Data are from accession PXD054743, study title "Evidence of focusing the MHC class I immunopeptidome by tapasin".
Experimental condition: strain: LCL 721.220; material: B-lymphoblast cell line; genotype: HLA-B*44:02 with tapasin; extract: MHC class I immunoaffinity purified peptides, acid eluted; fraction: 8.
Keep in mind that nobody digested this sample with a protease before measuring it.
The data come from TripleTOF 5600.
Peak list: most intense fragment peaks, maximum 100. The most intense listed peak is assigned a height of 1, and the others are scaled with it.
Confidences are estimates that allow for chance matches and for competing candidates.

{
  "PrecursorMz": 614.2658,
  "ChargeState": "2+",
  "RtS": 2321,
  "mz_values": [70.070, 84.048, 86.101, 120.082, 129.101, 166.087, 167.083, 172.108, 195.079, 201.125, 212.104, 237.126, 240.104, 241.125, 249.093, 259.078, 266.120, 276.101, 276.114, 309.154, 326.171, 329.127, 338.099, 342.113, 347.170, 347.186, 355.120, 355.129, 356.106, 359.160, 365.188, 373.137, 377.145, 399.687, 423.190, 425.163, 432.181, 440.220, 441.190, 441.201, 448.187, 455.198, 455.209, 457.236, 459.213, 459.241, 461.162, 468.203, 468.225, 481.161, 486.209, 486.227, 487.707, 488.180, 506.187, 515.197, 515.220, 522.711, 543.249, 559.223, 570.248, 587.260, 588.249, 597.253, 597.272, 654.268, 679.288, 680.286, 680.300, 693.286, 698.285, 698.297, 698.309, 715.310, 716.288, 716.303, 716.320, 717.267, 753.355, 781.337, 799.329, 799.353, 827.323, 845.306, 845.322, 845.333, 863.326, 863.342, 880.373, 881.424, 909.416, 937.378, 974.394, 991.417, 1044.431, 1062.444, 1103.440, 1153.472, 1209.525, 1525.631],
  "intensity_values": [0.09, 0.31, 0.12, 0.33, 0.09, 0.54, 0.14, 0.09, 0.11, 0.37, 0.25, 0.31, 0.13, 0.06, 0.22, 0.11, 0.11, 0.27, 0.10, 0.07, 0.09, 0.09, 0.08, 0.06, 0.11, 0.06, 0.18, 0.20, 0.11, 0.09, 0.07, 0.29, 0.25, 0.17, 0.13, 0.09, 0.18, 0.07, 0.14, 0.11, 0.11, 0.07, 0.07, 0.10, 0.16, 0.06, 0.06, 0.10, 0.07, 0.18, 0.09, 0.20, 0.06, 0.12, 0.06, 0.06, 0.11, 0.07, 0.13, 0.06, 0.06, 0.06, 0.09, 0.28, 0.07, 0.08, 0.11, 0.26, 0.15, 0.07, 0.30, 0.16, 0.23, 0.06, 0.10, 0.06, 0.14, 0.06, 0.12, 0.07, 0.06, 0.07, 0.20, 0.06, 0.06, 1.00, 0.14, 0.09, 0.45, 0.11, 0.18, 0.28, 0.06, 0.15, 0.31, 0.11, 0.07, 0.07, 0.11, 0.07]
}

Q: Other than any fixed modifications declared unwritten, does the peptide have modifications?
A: Yes. Mods: oxidation on M7.

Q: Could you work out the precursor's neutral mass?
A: The m/z less the proton mass (1.00728), all multiplied by 2, is 1226.517 Da.

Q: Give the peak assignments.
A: 120.082 = imm F, 166.087 = y1, 237.126 = y2, 347.170 = y3-H2O, 355.129 = b3-H2O, 356.106 = b3-NH3, 365.188 = y3, 373.137 = b3, 448.187 = int TM(ox)QA, 459.213 = int DLET, 468.203 = b4-H2O, 486.227 = b4, 597.253 = b5-H2O, 698.297 = b6-H2O, 716.303 = b6, 799.353 = b7-CH4SO, 845.333 = b7-H2O, 863.342 = b7, 974.394 = b8-NH3, 991.417 = b8, 1044.431 = b9-H2O, 1062.444 = b9

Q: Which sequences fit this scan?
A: {"QEDLETM(ox)QAF": "almost certain"}

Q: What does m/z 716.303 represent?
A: Peak at m/z 716.303, assigned b6: the first 6 residues (QEDLET), charge 1+.

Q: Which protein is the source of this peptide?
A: eIF5-mimic protein 2 (BZW1, Q7L1Q6), residues 101 to 110.